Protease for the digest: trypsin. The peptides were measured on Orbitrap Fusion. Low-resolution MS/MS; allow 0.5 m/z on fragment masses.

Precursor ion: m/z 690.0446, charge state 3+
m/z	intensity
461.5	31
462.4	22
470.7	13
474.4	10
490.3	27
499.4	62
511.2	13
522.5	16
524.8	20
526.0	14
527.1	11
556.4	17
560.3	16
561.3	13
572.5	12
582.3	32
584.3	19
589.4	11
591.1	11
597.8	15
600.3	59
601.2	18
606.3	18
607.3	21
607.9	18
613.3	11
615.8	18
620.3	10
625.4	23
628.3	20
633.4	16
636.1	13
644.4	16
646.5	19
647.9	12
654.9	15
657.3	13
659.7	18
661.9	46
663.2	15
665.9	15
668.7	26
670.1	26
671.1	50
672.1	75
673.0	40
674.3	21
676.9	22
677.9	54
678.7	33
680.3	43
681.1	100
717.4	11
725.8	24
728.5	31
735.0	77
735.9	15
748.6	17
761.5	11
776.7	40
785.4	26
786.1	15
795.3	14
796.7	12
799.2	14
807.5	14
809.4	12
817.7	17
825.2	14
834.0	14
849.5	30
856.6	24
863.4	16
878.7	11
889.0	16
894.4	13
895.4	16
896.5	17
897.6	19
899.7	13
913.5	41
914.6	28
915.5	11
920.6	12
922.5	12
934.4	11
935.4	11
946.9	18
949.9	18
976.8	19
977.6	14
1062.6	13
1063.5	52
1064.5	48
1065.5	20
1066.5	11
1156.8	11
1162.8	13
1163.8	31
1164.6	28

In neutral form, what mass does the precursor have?
The expression (m/z − 1.00728) × 3 evaluates to 2067.112 Da.

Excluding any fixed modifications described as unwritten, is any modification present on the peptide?
The answer is no.

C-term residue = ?
R, that is, arginine.

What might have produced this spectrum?
KPGPQILETFTQQTPGAVR
Conf.: 95%

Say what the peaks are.
  735.0 b13^2
  499.4 y5
  600.3 y6
  671.1 b12^2
  728.5 y7
  785.4 b14^2
  856.6 y8
  601.2 y6 M+1
  556.4 b10^2
  834.0 b15^2